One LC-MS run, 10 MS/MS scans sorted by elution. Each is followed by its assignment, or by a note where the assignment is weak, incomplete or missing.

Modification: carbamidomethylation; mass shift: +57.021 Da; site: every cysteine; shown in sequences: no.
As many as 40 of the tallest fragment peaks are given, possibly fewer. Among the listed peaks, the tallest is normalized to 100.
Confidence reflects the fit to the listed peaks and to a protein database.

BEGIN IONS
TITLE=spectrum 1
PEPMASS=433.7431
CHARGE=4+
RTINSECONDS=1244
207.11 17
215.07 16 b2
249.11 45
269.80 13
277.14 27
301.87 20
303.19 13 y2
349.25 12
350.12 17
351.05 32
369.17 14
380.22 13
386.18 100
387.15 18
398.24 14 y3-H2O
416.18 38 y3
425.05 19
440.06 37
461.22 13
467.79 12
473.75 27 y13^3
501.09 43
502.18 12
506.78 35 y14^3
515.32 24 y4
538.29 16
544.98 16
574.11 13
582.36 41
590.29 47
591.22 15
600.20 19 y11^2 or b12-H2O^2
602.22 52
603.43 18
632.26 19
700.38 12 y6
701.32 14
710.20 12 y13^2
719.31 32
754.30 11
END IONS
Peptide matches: {"TLVT[Dehydrated]HQTGPDGQVIKR": "30%", "TLVTHQT[Dehydrated]GPDGQVIKR": "30%", "TLVTHQTGPD[Dehydrated]GQVIKR": "25%", "T[Dehydrated]LVTHQTGPDGQVIKR": "5%"}
Localization is not certain.
Protein match: Succinate--CoA ligase [ADP-forming] subunit beta (sucC, P80886)

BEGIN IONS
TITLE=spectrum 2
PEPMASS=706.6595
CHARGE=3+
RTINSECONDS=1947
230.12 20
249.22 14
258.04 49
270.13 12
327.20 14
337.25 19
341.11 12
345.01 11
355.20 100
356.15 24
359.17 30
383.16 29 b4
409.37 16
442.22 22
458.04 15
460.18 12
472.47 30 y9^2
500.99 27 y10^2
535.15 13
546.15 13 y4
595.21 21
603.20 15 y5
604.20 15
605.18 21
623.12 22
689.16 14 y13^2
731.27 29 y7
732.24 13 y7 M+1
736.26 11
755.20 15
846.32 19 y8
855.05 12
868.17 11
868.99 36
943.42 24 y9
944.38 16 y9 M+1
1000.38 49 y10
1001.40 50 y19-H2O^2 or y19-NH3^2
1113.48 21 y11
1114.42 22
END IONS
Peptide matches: {"VD[Dehydrated]GEPCTTYIGPDGAGHYVK": "50%", "VDGE[Dehydrated]PCTTYIGPDGAGHYVK": "30%"}
Localization is not certain.

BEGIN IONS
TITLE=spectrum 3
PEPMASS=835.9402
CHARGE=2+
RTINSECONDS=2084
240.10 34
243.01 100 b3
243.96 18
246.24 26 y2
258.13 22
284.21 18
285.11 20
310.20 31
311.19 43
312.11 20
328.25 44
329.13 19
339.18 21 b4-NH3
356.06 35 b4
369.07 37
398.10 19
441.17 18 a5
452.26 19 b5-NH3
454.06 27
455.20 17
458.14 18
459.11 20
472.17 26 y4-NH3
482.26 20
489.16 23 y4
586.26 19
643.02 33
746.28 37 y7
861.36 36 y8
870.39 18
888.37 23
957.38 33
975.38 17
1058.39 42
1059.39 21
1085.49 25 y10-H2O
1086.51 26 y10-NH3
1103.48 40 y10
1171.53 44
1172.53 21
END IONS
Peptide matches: {"ANGILVNQN[Deamidated]SGIQDVK": "80%"}

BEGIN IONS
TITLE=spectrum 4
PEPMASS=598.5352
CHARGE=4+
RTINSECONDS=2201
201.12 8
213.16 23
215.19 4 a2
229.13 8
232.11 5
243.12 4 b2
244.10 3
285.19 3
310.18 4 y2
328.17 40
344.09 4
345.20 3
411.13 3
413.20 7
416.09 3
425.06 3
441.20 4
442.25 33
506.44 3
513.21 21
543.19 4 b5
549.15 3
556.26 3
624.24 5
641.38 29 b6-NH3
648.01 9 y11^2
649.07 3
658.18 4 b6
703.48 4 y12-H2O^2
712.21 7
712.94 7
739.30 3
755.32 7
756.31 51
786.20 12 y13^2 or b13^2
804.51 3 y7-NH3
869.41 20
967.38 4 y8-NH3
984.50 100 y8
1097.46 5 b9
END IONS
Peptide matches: {"LEANDDYFEGRPYLDT[Dehydrated]VTYK": "35%", "LEANDDYFEGRPYLDTVT[Dehydrated]YK": "25%", "LEANDDYFEGRPYLD[Dehydrated]TVTYK": "25%"}
Localization is not certain.
Protein match: Oligopeptide-binding protein AppA (appA, P42061)

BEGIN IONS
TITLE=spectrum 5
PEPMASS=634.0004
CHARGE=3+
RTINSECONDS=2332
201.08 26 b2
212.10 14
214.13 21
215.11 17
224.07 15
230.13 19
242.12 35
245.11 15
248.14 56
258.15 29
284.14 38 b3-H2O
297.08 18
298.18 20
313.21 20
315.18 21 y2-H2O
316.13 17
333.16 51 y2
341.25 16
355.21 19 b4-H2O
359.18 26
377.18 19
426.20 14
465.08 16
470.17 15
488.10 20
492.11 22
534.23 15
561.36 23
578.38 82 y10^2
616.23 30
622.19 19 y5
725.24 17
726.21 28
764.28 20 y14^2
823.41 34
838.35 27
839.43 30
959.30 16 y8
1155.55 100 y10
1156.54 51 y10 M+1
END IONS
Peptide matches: {"ISTAGTTIPVSHISSN[Deamidated]WK": "85%"}
Precursor mass error: +2.9 ppm
Share of listed intensity explained: 41%
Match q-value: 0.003
Protein match: Iron-uptake system-binding protein (feuA, P40409)
Order not shown by the fragments: I1-S2, T3-A4, G5-I8, P9-V10, S11-I13, S14-N16, W17-K18

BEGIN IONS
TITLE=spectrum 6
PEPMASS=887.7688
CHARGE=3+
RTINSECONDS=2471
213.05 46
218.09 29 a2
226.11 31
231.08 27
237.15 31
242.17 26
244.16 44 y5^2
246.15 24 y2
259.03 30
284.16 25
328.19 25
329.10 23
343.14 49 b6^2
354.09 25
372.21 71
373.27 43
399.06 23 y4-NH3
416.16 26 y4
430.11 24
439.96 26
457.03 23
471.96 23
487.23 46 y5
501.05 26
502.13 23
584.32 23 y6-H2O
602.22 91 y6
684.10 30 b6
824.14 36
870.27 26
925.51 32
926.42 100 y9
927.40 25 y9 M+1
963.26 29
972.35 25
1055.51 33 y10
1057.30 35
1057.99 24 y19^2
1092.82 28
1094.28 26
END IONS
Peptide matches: {"NMTSIHVIDCIGQHEPINN[Deamidated]AGIAR": "85%"}
Precursor mass error: +1.8 ppm
Share of listed intensity explained: 42%
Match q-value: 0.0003
Protein match: HTH-type transcriptional regulator PchR (pchR, P40762)
Order not shown by the fragments: N1-I5, V7-H14, P16-N18, G21-I22, A23-R24

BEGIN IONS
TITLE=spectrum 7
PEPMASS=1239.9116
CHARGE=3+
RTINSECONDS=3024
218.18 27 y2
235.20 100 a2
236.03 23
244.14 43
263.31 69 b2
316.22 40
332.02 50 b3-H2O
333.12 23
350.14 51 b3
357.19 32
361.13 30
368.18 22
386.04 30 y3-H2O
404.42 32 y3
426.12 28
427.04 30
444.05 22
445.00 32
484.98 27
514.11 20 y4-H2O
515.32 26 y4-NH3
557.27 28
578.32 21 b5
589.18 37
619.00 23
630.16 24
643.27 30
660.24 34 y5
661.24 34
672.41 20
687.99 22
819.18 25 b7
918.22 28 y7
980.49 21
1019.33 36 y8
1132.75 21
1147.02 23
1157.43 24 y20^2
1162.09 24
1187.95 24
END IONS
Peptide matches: {"YVSLDQLCLSPQCGFASTEEGN[Deamidated]KLTEEQQWAK": "30%", "YVSLDQLCLSPQCGFASTEEGNKLTEEQQWAK at M+1": "25%", "YVSLDQ[Deamidated]LCLSPQCGFASTEEGNKLTEEQQWAK": "15%", "YVSLDQLCLSPQ[Deamidated]CGFASTEEGNKLTEEQQWAK": "10%"}

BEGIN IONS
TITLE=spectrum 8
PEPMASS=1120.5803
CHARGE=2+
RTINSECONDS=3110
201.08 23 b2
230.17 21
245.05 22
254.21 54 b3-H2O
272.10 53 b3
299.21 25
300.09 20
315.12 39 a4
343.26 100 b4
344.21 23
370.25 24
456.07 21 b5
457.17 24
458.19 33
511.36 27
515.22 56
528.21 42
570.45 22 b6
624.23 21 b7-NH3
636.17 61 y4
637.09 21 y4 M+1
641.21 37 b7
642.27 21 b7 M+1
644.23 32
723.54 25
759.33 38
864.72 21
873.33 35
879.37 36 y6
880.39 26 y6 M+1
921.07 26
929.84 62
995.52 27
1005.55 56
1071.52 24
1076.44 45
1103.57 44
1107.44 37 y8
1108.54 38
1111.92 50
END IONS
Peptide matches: {"ISAAINALSYKLDQDQWFR at M+1": "90%"}
Share of listed intensity explained: 41%
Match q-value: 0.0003
Protein match: Uncharacterized oxidoreductase YcsN (ycsN, P42972)
Order not shown by the fragments: I1-S2, L8-K11, L12-D13, Q14-D15, Q16-R19

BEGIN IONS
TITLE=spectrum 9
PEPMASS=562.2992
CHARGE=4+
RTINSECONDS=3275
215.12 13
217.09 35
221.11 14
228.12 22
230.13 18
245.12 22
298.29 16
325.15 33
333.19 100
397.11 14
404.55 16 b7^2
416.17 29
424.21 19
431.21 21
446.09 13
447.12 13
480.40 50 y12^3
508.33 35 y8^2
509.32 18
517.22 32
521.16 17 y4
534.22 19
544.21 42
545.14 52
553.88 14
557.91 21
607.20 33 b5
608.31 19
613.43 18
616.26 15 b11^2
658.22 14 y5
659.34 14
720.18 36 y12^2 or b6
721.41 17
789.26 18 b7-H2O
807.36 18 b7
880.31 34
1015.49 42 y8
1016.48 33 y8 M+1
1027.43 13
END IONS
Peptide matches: {"KDESFLSPVQVPFIHWTSK at M+1": "90%"}
Share of listed intensity explained: 32%
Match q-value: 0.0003
Protein match: Uncharacterized lipoprotein YqgU (yqgU, P54498)
Order not shown by the fragments: K1-F5, L6-S7, P8-V11, P12-I14, W16-K19

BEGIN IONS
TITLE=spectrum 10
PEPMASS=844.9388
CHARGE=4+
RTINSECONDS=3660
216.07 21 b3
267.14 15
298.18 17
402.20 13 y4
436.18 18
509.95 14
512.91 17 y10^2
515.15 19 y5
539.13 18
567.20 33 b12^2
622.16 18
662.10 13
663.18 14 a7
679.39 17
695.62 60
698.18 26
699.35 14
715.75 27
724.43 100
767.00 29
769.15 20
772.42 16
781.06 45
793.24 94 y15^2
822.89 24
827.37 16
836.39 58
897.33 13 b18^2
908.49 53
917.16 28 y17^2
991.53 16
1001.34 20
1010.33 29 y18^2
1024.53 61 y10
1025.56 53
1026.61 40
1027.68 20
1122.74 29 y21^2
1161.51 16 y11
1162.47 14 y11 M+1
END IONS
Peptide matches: {"GASCTITNIGSAGGQ[Ammonia-loss]WFTPVINHPEVAILGIGR": "15%", "GASCTITNIGSAGGQWFTPVIN[Ammonia-loss]HPEVAILGIGR": "10%", "GASCTITN[Ammonia-loss]IGSAGGQWFTPVINHPEVAILGIGR": "10%"}
Localization is not certain.

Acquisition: Derived from Bacillus subtilis subsp. subtilis NCIB 3610 = ATCC 6051 = DSM 10. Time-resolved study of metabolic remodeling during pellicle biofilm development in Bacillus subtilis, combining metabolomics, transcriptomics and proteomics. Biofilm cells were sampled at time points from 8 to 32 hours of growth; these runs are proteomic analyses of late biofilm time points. Recorded for this sample: strain: NCIB 3610; material: pellicle biofilm cells; time: 28 h. Digestion protease: trypsin. MS/MS fragmentation: HCD. Fragment masses are of low resolution, good to about 0.5 m/z.